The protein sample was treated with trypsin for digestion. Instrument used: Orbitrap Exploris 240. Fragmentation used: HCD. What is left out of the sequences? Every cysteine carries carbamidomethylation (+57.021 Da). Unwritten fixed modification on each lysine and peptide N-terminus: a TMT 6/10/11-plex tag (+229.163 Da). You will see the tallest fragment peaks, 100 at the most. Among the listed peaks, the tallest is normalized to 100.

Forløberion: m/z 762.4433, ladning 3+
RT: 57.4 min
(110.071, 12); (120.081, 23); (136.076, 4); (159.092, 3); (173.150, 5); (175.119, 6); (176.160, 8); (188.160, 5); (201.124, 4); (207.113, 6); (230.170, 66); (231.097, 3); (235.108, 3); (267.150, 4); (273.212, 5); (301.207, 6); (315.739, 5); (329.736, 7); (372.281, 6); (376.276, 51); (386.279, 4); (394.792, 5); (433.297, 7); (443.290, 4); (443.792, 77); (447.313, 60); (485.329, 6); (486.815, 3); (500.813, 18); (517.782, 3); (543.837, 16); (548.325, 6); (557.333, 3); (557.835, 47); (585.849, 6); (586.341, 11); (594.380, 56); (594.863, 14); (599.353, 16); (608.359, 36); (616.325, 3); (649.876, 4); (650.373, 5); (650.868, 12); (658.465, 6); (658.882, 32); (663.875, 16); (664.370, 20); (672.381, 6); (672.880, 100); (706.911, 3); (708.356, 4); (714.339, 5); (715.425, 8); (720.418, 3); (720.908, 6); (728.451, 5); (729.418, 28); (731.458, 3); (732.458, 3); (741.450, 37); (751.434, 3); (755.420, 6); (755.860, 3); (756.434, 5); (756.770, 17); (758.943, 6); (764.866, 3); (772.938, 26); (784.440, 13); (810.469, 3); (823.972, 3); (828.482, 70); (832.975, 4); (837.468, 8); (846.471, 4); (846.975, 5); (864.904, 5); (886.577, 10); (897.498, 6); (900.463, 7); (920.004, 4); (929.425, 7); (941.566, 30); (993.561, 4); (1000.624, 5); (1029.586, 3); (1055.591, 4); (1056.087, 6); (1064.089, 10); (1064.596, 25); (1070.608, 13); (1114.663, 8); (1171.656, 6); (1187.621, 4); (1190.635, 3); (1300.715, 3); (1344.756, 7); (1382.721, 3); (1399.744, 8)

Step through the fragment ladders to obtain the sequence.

The precursor is at m/z 762.4433, its charge is 3+, and its neutral mass is 2284.308 Da.

y series, read from the C-terminus, starting from water plus a proton (19.018):
y1 376.276: +357.258 = K(+229.16)
y2 447.313: +71.037 = A
y3 594.380: +147.067 = F
y4 741.450: +147.070 = F
y5 828.482: +87.032 = S
y6 941.566: +113.084 = L/I
y7 1070.608: +129.042 = E
y8 1171.656: +101.048 = T
y10 1399.744: +228.088 = maybe M + P, or N + N; order not shown
Whole peptide (MH+) minus the last y ion: 885.57 = an unassigned stretch

b ladder, read from the N-terminal end, beginning with a proton (1.007):
b1 301.207: +300.200 = A with the terminal +229.16
b2 658.465: +357.258 = K(+229.16)
b4 886.577: +228.112 = maybe D + L/I, or E + V, or M + P; order not shown
b5 1000.624: +114.047 = N
b6 1114.663: +114.039 = N
b8 1344.756: +230.093 = maybe E + T, or M + V; order not shown

The steps fix AK{228.112}NNTELSFFAK, where a mass stands for residues that they leave open. I and L are not distinguished.

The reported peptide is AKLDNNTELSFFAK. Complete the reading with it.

Gap 228.112 -> LD (228.111)
The whole peptide comes to 2284.304 Da, against 2284.308 measured.

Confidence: 99%
Matched peaks: 120.08 imm. F, 201.12 internal LS, 207.11 internal SF-CO, 230.17 intact tag, 231.10 internal TE, 235.11 internal SF, 273.21 a1, 301.21 b1, 329.74 b2++, 376.28 y1, 386.28 b3++, 443.79 b4++, 447.31 y2, 500.81 b5++, 557.84 b6++, 594.38 y3, 599.35 b7-H2O++, 608.36 b7++, 658.47 b2, 663.88 b8-H2O++, 664.37 b8-NH3++, 672.88 b8++, 720.42 b9-H2O++, 720.91 b9-NH3++, 729.42 b9++, 741.45 y4, 756.43 p-H2O+++, 756.77 p-NH3+++, 772.94 b10++, 810.47 y5-H2O, 828.48 y5, 837.47 b11-H2O++, 846.47 b11++, 846.98 b11++ 13C, 886.58 b4, 920.00 b12++, 941.57 y6, 1000.62 b5, 1070.61 y7, 1114.66 b6, 1171.66 y8, 1344.76 b8, 1382.72 y10-NH3, 1399.74 y10